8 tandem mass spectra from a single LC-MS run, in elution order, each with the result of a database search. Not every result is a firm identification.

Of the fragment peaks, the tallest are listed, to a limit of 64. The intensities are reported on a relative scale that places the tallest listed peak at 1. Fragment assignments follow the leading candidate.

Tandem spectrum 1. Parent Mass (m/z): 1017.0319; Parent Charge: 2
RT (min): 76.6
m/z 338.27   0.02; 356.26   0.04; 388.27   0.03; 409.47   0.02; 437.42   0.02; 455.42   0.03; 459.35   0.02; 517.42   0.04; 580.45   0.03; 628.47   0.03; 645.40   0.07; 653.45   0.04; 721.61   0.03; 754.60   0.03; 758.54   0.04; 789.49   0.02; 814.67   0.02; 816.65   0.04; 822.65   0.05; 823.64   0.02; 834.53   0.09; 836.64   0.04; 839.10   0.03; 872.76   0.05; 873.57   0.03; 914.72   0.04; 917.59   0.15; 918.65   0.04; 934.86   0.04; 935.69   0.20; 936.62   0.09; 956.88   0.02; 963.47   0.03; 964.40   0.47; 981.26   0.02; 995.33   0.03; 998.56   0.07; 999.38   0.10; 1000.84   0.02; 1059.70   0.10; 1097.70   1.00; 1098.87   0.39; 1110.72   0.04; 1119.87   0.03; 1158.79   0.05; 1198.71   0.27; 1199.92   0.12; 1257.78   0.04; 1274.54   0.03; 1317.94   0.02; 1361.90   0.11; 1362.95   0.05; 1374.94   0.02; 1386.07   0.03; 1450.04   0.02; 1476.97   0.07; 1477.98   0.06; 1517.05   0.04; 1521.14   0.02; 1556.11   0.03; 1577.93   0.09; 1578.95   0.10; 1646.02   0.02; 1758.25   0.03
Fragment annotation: [(388.27, "y3"), (517.42, "y4"), (645.40, "y5"), (758.54, "y6"), (872.76, "y7"), (1000.84, "y8"), (1097.70, "y9"), (1198.71, "y10"), (1361.90, "y11"), (1476.97, "y12"), (1577.93, "y13"), (789.49, "y13++"), (839.10, "y14++"), (356.26, "b3"), (455.42, "b4"), (834.53, "b7"), (935.69, "b8"), (628.47, "y5-NH3"), (338.27, "b3-H2O"), (437.42, "b4-H2O"), (653.45, "b6-H2O"), (816.65, "b7-H2O"), (917.59, "b8-H2O"), (1257.78, "b11-NH3"), (873.57, "y7 iso1"), (918.65, "b8-H2O iso1"), (936.62, "b8 iso1"), (1098.87, "y9 iso1"), (1362.95, "y11 iso1"), (1477.98, "y12 iso1"), (1578.95, "y13 iso1")]
Ranked matches: {"EIIVTDYTPQNLQELQK via the M+1 peak": "90%"}

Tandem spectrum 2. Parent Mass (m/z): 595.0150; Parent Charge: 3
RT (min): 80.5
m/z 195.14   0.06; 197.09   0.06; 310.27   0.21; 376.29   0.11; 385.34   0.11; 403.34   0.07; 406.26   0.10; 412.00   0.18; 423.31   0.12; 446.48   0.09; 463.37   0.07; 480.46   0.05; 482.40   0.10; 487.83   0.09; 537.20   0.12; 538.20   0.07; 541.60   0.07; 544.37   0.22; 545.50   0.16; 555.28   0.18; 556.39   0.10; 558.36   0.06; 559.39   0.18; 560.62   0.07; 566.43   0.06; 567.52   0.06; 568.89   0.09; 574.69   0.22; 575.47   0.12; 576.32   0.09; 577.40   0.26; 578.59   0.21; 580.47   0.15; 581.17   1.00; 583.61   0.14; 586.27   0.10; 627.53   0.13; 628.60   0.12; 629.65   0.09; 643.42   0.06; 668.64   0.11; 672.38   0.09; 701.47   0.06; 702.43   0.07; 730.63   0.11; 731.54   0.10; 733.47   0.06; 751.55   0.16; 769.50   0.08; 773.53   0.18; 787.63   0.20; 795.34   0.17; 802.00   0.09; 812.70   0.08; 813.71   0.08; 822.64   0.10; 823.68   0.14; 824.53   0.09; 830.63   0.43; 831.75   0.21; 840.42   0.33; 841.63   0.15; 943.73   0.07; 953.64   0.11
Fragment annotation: [(559.39, "y4"), (672.38, "y5"), (773.53, "y6"), (830.63, "y7"), (943.73, "y8"), (558.36, "y10++"), (823.68, "y15++"), (195.14, "b2"), (555.28, "b5"), (769.50, "b7"), (385.34, "b7++"), (840.42, "b8"), (953.64, "b9"), (733.47, "b14++"), (463.37, "y8-H2O++"), (537.20, "b5-H2O"), (831.75, "y7 iso1")]
Ranked matches: {"HGC[Carbamidomethyl]TVLTALGTILKK[Carbamyl]K": "75%", "HGC[Carbamidomethyl]TVLTALGTILK[Carbamyl]KK": "15%"}
The site of the modification is ambiguous.

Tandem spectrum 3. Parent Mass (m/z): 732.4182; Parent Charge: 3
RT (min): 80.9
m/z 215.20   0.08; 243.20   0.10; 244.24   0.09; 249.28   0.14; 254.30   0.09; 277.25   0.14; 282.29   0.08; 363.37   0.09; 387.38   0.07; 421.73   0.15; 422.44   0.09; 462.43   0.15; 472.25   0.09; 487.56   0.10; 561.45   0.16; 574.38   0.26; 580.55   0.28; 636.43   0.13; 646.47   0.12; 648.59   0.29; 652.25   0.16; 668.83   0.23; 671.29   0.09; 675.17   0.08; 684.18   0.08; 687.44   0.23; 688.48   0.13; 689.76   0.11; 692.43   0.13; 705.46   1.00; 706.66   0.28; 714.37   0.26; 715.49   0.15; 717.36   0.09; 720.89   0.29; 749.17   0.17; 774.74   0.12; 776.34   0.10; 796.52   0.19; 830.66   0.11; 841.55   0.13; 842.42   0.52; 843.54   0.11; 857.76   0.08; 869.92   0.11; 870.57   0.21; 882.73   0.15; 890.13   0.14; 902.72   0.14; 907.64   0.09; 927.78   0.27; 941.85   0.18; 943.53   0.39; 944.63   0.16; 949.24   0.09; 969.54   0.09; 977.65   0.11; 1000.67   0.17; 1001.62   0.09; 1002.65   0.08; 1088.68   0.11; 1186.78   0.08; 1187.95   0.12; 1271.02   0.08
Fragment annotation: [(363.37, "y3"), (462.43, "y4"), (561.45, "y5"), (648.59, "y6"), (705.46, "y7"), (842.42, "y8"), (943.53, "y9"), (1271.02, "y12"), (692.43, "y13++"), (749.17, "y14++"), (841.55, "y15++"), (927.78, "y17++"), (689.76, "y19+++"), (243.20, "b2"), (774.74, "b14++"), (687.44, "y7-H2O"), (907.64, "b8-H2O"), (215.20, "a2"), (688.48, "y7-H2O iso1"), (706.66, "y7 iso1"), (843.54, "y8 iso1"), (944.63, "y9 iso1")]
Ranked matches: {"ELVDGK[Carbamidomethyl]LILTLTHGSVVSTR": "65%"}

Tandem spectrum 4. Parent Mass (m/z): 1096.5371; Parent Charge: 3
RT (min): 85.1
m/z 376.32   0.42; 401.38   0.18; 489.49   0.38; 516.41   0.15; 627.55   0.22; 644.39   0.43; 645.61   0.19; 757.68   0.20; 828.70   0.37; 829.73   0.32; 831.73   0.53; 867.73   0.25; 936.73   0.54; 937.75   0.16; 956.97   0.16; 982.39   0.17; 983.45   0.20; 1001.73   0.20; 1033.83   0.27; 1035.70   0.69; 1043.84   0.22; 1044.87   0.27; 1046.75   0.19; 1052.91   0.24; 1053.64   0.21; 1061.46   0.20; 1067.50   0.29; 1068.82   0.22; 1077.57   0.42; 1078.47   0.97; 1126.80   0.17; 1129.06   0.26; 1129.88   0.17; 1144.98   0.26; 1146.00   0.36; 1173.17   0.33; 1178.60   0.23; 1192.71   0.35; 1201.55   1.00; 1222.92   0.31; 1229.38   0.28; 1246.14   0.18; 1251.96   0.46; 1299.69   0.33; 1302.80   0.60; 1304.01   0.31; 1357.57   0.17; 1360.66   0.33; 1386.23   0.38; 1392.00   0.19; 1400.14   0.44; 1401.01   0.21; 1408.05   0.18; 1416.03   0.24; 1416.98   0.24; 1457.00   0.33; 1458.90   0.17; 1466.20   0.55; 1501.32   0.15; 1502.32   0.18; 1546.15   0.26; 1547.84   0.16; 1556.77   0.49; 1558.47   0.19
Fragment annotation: [(376.32, "y3"), (489.49, "y4"), (831.73, "y7"), (1044.87, "y9"), (1408.05, "y12"), (627.55, "b5"), (936.73, "b8"), (1035.70, "b9"), (1229.38, "b22++"), (1400.14, "b25++"), (1457.00, "b26++"), (937.75, "b8 iso1")]
Ranked matches: {"LNDHFPLVVWQTGSGTQTN[Deamidated]M[Oxidation]NVNEVISNR": "30%", "LNDHFPLVVWQTGSGTQTNM[Oxidation]N[Deamidated]VNEVISNR": "20%", "LNDHFPLVVWQTGSGTQTNM[Oxidation]NVNEVISNR via the M+1 peak": "20%", "LNDHFPLVVWQTGSGTQ[Deamidated]TNM[Oxidation]NVNEVISNR": "5%"}

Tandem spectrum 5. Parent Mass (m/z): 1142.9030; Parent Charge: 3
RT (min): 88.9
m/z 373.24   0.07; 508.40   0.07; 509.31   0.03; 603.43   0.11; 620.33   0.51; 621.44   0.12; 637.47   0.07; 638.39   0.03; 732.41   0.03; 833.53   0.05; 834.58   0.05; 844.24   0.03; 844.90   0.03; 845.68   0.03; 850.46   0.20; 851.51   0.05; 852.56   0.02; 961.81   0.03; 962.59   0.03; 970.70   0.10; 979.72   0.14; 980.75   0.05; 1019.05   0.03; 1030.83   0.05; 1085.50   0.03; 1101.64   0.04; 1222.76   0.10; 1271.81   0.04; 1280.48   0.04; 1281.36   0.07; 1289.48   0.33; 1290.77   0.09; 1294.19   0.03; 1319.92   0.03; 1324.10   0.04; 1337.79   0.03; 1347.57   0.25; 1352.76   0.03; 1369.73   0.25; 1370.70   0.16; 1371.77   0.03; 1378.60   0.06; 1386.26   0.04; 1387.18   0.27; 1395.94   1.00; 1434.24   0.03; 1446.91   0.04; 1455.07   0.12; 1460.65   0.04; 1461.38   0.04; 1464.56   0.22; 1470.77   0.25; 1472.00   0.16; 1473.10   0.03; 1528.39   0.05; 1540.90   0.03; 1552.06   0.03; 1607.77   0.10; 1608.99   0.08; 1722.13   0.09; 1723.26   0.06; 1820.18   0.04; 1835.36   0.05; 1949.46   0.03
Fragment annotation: [(508.40, "y3"), (637.47, "y4"), (979.72, "y7"), (1222.76, "y9"), (1369.73, "y10"), (1470.77, "y11"), (1607.77, "y12"), (1722.13, "y13"), (1289.48, "y21++"), (1019.05, "y25+++"), (373.24, "b3"), (850.46, "b7"), (1820.18, "b16"), (1395.94, "b24++"), (1460.65, "b25++"), (732.41, "y5-H2O"), (962.59, "y7-NH3"), (1352.76, "y10-NH3"), (1337.79, "y22-H2O++"), (1455.07, "y24-H2O++"), (833.53, "b7-NH3"), (620.33, "b5-H2O or y4-NH3"), (509.31, "y3 iso1"), (851.51, "b7 iso1"), (980.75, "y7 iso1"), (1370.70, "y10 iso1"), (1723.26, "y13 iso1")]
Ranked matches: {"C[Carbamidomethyl]VIKHPN[Deamidated]GTQETILLNHTFNETQIEWFR": "80%"}

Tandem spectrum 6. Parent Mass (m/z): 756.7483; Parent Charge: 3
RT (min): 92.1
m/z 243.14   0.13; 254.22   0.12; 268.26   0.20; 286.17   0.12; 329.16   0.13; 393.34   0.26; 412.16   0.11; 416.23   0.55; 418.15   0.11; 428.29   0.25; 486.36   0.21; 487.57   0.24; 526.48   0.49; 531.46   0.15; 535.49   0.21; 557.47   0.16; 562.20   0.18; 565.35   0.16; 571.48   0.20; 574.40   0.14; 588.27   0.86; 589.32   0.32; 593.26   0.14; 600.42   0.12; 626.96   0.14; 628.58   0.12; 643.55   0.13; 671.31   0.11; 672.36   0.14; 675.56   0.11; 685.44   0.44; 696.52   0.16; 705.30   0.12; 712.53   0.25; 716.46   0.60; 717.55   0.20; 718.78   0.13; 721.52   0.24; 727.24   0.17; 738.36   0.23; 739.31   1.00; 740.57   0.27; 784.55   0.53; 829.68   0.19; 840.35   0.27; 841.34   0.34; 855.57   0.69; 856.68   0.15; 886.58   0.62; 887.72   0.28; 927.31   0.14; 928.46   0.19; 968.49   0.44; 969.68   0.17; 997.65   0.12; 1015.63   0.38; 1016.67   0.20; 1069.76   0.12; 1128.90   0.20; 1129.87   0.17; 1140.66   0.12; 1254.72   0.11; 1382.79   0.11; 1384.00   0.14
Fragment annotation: [(416.23, "y4"), (531.46, "y5"), (588.27, "y6"), (716.46, "y7"), (829.68, "y8"), (886.58, "y9"), (1015.63, "y10"), (600.42, "y12++"), (685.44, "b5"), (784.55, "b6"), (855.57, "b7"), (428.29, "b7++"), (968.49, "b8"), (1069.76, "b9"), (535.49, "b9++"), (1140.66, "b10"), (1382.79, "b12"), (841.34, "b15++"), (927.31, "b17++"), (286.17, "b4++ or y3-NH3"), (589.32, "y6 iso1"), (717.55, "y7 iso1"), (856.68, "b7 iso1"), (887.72, "y9 iso1"), (969.68, "b8 iso1"), (1016.67, "y10 iso1")]
Ranked matches: {"[Carbamidomethyl]-REVENVAITALEGLKGDLAGR": "50%", "REVE[Carbamidomethyl]NVAITALEGLKGDLAGR": "15%", "RE[Carbamidomethyl]VENVAITALEGLKGDLAGR": "5%"}
The site of the modification is ambiguous.

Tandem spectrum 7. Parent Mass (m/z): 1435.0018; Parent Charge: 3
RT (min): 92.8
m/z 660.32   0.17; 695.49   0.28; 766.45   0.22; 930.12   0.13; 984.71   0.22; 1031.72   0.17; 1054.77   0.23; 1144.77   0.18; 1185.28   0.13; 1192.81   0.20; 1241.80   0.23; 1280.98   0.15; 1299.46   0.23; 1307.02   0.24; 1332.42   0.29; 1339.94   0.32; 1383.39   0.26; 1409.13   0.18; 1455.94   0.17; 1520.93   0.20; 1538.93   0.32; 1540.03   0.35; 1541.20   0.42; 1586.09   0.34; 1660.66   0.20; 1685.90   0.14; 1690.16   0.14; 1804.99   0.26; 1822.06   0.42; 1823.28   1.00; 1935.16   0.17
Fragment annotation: [(984.71, "y8"), (1455.94, "y12"), (1185.28, "y21++"), (1241.80, "y22++"), (1299.46, "y23++"), (1383.39, "y25++"), (1690.16, "y30++"), (1054.77, "b9"), (1538.93, "b13"), (1822.06, "b16"), (1935.16, "b17"), (1660.66, "b30++"), (1520.93, "b13-H2O"), (1540.03, "b13 iso1")]
Ranked matches: {"KAHC[Carbamidomethyl]LSEVEHDTMPADLPAIAADFVEDQEVC[Carbamidomethyl]KN[Deamidated]YAEAK": "20%", "KAHC[Carbamidomethyl]LSEVEHDTMPADLPAIAADFVEDQEVC[Carbamidomethyl]KNYAEAK via the M+1 peak": "20%", "KAHC[Carbamidomethyl]LSEVEHDTMPADLPAIAADFVEDQ[Deamidated]EVC[Carbamidomethyl]KNYAEAK": "15%"}

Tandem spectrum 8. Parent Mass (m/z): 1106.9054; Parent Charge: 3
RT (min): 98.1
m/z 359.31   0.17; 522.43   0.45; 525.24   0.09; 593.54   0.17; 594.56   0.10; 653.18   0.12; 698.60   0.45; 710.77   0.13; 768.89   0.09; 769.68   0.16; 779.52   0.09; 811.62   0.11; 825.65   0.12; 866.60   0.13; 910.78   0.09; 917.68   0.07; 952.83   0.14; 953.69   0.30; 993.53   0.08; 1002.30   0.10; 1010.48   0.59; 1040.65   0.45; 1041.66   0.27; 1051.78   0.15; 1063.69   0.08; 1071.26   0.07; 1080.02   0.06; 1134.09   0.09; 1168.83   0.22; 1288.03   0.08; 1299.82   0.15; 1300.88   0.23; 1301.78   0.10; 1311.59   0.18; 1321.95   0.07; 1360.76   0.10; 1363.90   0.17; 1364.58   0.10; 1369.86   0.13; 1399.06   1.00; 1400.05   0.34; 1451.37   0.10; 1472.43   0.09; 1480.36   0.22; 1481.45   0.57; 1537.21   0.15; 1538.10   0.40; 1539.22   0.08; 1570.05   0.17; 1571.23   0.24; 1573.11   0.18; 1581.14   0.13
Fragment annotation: [(359.31, "y3"), (522.43, "y4"), (593.54, "y5"), (779.52, "y7"), (866.60, "y8"), (953.69, "y9"), (1040.65, "y10"), (1168.83, "y11"), (1299.82, "y12"), (1311.59, "y25++"), (1360.76, "y26++"), (698.60, "b8"), (825.65, "b17++"), (1010.48, "b21++"), (1363.90, "b28++"), (1573.11, "b32++"), (1399.06, "b29++ or y13"), (1041.66, "y10 iso1")]
Ranked matches: {"AALSAGKVPPETIDSVIVGN[Deamidated]VMQSSSDAAYLAR": "20%", "AALSAGKVPPETIDSVIVGNVMQSSSDAAYLAR via the M+1 peak": "15%"}
Either deamidation, or the instrument picked a heavier isotope.

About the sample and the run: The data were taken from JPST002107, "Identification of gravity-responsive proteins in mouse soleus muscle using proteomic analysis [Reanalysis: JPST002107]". Organism: Mus musculus. Enzymatic digestion was performed using trypsin. Acquisition details: instrument LTQ Orbitrap Elite, fragmentation CID. Fragment tolerance: 0.5 m/z.